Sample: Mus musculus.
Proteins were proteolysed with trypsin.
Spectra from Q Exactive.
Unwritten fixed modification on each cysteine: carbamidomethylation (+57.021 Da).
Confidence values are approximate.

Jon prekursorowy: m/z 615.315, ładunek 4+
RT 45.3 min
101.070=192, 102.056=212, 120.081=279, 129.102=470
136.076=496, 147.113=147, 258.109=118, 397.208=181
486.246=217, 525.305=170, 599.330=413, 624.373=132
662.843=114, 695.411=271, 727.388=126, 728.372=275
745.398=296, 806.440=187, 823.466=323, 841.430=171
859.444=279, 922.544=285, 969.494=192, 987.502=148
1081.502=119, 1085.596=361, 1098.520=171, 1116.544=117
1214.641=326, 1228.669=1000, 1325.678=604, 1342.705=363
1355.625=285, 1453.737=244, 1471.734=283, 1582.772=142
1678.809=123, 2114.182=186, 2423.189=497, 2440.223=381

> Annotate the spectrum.
- y(11)-17, 1325.678
- imm(Y), 136.076
- y(1)-18, 129.102
- b(5)-17, 599.330
- y(11), 1342.705
- y(9), 1085.596
- y(10), 1214.641
- y(7), 823.466
- b(6), 745.398
- b(11)-18, 1355.625
- y(8), 922.544
- y(12), 1471.734
- b(7), 859.444
- imm(F), 120.081
- b(6)-17, 728.372
- y(6), 695.411
- y(12)-18, 1453.737
- b(4)-17, 486.246
- imm(E), 102.056
- a(1), 101.070
- b(8)-18, 969.494
- y(7)-17, 806.440
- y(3), 397.208
- b(9)-18, 1098.520
- b(7)-18, 841.430
- y(4), 525.305
- b(8), 987.502
- y(1), 147.113
- y(13)-17, 1582.772
- y(5), 624.373
- b(6)-18, 727.388
- internal QE, 258.109
- b(9), 1116.544
- y(11)-18^2+, 662.843

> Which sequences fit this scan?
1. QARFLENQEQEYVQAVKSYK, confident, 99%

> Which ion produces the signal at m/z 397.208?
Assignment for m/z 397.208: y(3), i.e. the last 3 residues (SYK), charge 1+.